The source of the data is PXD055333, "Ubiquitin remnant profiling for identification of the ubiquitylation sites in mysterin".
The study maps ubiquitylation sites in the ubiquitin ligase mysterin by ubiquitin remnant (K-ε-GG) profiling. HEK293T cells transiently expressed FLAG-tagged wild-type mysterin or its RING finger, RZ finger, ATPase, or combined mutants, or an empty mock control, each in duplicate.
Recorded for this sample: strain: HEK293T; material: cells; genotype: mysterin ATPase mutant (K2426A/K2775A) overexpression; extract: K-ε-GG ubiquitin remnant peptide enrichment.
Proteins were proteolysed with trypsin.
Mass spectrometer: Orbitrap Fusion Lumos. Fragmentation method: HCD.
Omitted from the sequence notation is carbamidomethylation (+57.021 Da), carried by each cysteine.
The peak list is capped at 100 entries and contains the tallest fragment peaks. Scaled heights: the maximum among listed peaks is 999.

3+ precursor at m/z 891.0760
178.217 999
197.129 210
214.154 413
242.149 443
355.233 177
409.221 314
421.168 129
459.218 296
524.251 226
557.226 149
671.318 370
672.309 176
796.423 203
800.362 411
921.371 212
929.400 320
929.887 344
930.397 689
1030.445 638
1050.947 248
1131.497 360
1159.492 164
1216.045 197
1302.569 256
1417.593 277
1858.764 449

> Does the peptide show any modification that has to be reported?
Yes. On the peptide: a diglycine remnant of ubiquitin on K6.

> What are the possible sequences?
1. QLISEK(gg)PSQEDGNTTEEFDSFR, high

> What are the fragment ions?
409.22 [y3]; 524.25 [y4]; 671.32 [y5]; 800.36 [y6]; 929.40 [y7]; 1030.45 [y8]; 1131.50 [y9]; 1302.57 [y11]; 1417.59 [y12]; 1858.76 [y16]; 929.89 [y16++]; 1050.95 [y17++]; 242.15 [b2]; 355.23 [b3]; 921.37 [y16-NH3++]; 796.42 [b6-NH3]; 214.15 [a2]; 459.22 [internal SEK(gg)]; 930.40 [y16++ isotope]